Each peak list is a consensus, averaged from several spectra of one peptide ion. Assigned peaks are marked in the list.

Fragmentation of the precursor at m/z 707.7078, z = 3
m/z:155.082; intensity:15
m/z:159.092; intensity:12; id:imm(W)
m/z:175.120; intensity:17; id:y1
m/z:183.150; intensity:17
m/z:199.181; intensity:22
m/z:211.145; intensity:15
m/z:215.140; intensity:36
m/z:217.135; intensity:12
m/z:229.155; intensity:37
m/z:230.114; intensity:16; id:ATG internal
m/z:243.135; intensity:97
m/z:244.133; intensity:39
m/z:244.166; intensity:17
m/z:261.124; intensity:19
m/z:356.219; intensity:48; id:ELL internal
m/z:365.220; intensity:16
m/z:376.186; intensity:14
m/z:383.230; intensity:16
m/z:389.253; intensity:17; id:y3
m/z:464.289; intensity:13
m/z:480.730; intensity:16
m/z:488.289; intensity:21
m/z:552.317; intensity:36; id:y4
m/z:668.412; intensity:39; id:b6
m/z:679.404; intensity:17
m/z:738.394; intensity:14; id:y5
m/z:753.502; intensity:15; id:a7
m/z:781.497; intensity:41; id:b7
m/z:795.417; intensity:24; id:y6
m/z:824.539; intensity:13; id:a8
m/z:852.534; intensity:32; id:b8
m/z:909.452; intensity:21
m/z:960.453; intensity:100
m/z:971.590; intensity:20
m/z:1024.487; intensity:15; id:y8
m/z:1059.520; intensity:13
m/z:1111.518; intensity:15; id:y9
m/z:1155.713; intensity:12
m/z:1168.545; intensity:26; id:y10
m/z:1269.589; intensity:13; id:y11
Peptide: VRELLGLATGSDNGWYTLR
P(correct): 0.99
Modified residues: none
Molecular formula: C94H149N27O29
Calculated monoisotopic mass: 2120.1015 Da
Matched intensity: 39%
Backbone bonds with an ion: 11 of 18
Order not shown by the fragments: V1-G6, D12-N13, T17-L18

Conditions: The biological source of the sample is Escherichia coli. The method of fragmentation was HCD.